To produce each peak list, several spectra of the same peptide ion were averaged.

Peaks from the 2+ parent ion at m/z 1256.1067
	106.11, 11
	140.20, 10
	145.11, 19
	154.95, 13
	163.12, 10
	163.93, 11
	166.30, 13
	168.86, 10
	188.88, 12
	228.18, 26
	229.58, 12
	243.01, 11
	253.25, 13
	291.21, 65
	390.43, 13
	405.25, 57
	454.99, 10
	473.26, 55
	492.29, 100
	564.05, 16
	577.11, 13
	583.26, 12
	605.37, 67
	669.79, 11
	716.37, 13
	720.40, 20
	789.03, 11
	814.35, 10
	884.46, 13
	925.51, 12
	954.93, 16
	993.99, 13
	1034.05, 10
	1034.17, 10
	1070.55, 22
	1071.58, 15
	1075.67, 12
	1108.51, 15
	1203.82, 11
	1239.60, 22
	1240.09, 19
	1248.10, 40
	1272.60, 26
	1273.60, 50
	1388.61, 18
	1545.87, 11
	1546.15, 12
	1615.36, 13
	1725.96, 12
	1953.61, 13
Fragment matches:
m/z 291.21: y1
m/z 405.25: y2
m/z 492.29: y3
m/z 605.37: y4
m/z 720.40: y5
m/z 1239.60: y9
m/z 473.26: b3
m/z 1070.55: b8
m/z 1272.60: b10
m/z 145.11: whole tag
Rank 1: [+144.1021]-RGDNQNLQSDNQNYDISNK[+144.1021] - 0.90
Mods: an iTRAQ 4-plex tag on the N-terminus and an iTRAQ 4-plex tag on K19
Calculated mass: 2510.1989 Da
Intensity explained: 44%
Bond coverage: 8 of 18

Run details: Sample origin: Plasmodium falciparum. Dissociation method: HCD.